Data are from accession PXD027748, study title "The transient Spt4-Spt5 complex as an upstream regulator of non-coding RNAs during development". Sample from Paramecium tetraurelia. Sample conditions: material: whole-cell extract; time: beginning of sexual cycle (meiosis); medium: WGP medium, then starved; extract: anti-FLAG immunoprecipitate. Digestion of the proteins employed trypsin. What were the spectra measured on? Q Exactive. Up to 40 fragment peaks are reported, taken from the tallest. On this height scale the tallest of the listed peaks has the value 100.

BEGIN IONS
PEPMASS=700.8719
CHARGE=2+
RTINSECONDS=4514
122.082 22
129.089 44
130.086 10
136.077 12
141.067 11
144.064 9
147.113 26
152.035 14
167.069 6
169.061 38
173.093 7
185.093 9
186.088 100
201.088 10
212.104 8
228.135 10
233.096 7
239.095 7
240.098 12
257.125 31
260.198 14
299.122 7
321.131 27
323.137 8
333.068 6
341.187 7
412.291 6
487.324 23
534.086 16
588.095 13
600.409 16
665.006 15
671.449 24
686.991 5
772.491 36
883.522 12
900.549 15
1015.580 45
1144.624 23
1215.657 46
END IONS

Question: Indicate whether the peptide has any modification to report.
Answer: No reportable modification.

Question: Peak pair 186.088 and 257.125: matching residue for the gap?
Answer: Subtraction gives 71.037, which matches the residue mass of alanine (A) (71.037).

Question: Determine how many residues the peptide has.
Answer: Its length is 13 residues.

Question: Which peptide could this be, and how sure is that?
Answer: GQAEDQTALNLIK
P(correct): 0.99
Alternative assignments: -

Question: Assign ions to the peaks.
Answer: {"130.09": "y1-NH3", "147.11": "y1", "169.06": "b2-NH3", "173.09": "internal TA", "186.09": "b2", "201.09": "internal AE", "228.14": "internal LN", "240.10": "b3-NH3", "257.13": "b3", "260.20": "y2", "487.32": "y4", "600.41": "y5", "671.45": "y6", "772.49": "y7", "883.52": "y8-NH3", "900.55": "y8", "1015.58": "y9", "1144.62": "y10", "1215.66": "y11"}

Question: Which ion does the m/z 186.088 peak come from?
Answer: At m/z 186.088 the ion is b2, which denotes the first 2 residues (GQ), charge 1+.